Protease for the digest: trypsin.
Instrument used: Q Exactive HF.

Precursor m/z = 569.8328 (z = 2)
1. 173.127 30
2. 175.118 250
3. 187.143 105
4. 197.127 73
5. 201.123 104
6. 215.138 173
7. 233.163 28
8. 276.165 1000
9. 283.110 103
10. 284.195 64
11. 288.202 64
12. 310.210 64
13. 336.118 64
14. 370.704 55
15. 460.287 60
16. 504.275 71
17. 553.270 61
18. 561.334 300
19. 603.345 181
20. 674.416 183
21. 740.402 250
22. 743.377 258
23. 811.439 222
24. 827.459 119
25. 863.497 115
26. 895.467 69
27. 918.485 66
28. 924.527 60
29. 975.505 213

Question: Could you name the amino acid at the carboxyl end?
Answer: Arginine (R).

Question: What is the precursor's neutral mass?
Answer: Neutral mass = 2 × (m/z − 1.00728) = 1137.651 Da.

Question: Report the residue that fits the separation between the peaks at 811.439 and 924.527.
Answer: Difference 113.088, in line with leucine or isoleucine (L/I) (residue mass 113.084).

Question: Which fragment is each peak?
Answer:
- 175.118: y1 +R
- 276.165: y2 +T
- 504.275: y4 +ID
- 603.345: y5 +V
- 740.402: y6 +H
- 370.704: y6++
- 811.439: y7 +A
- 924.527: y8 +I
- 215.138: b2 +LT
- 863.497: b8
- 197.127: b2-H2O
- 310.210: b3-H2O
- 187.143: a2

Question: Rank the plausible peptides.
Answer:
  LTIAHVIDTR 99%

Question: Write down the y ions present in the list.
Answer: y1, y2, y4, y5, y6, y7 and y8.

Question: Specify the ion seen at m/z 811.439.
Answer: The ion y7 accounts for m/z 811.439: the last 7 residues (AHVIDTR), charge 1+.

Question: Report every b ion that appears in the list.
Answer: b2 and b8.

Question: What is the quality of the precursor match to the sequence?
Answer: m/z (calc) = 569.8326; error = +0.4 ppm.